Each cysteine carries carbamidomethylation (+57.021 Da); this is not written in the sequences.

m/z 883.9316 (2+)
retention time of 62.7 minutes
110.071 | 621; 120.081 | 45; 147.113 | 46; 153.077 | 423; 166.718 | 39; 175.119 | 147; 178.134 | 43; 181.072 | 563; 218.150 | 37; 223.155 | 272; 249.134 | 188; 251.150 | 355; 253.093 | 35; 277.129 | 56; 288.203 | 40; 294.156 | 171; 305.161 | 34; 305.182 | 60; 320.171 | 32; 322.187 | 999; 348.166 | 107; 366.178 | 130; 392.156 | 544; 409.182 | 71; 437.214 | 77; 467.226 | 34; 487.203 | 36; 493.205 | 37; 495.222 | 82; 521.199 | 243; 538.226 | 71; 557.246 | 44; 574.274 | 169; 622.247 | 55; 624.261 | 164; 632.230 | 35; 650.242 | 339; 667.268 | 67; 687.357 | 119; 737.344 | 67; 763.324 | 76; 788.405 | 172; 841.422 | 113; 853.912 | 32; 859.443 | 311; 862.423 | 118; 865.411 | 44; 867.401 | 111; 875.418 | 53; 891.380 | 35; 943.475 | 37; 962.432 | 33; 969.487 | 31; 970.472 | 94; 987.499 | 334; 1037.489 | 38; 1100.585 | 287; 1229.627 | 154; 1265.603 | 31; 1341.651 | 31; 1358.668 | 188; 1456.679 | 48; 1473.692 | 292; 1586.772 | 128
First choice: [+43.0058]-HLDEELQATLHDFR [almost certain]
Monoisotopic mass: 1765.8384 Da | Explained intensity: 72% | Backbone bonds with an ion: 13 of 13 | Observed mass: 1765.849 Da | Order taken from the database: none
Ion assignments: 110.071 (imm H), 120.081 (imm F), 153.077 (a1), 175.119 (y1), 181.072 (b1), 223.155 (int. LH-CO), 251.150 (int. LH), 253.093 (int. HD), 294.156 (b2), 305.161 (y2-NH3), 322.187 (y2), 366.178 (int. LHD), 409.182 (b3), 437.214 (y3), 467.226 (int. TLHD), 487.203 (int. LDEE), 538.226 (b4), 557.246 (y4-NH3), 574.274 (y4), 667.268 (b5), 687.357 (y5), 737.344 (y12++), 788.405 (y6), 841.422 (y7-H2O), 859.443 (y7), 875.418 (p-NH3++), 891.380 (b7-NH3), 969.487 (y8-H2O), 970.472 (y8-NH3), 987.499 (y8), 1100.585 (y9), 1229.627 (y10), 1341.651 (y11-NH3), 1358.668 (y11), 1456.679 (y12-NH3), 1473.692 (y12), 1586.772 (y13)

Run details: Organism(s): Homo sapiens. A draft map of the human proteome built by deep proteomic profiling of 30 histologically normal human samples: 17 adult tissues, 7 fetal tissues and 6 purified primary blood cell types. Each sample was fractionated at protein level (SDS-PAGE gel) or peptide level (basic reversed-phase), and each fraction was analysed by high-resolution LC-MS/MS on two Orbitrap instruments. Sample details: clinical group: histologically normal; time: adult; material: lung; extract: basic reversed-phase peptide fractionation; method: basic reversed-phase fractionation, LTQ Orbitrap Velos; fraction: 02. How were the ions fragmented? By HCD.